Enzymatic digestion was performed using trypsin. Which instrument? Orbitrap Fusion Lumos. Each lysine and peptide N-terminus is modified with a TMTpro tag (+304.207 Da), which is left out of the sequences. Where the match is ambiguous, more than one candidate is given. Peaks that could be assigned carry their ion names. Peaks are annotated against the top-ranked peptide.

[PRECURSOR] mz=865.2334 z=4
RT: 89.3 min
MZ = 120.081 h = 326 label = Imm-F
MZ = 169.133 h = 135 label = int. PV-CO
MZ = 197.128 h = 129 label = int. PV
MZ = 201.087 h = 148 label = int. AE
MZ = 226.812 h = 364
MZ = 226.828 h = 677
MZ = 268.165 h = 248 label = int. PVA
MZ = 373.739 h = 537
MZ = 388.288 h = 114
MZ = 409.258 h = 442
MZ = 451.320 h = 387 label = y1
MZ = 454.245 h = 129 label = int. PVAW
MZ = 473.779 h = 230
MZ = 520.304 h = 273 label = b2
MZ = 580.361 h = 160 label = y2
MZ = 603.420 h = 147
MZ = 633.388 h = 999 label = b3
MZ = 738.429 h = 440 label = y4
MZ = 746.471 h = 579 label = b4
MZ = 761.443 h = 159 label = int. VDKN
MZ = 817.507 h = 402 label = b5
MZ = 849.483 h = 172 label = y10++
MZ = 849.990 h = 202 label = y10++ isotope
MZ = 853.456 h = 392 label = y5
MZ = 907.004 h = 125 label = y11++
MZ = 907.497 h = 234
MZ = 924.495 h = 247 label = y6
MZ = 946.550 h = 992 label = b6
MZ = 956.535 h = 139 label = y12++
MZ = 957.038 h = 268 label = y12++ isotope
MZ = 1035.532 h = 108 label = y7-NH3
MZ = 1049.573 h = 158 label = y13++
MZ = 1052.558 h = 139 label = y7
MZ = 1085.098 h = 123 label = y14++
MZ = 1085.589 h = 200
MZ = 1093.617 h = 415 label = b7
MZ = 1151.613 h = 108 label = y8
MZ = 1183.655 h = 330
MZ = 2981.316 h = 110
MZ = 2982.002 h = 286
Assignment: TNILAEFPVAWVDKNVQAN(+0.98)GTEK [99%]
Elemental formula: C138[13C]21H252N32[15N]6O46; Monoisotopic mass: 3456.9075 Da; Precursor mass error: -0.9 ppm; Share of listed intensity explained: 69%; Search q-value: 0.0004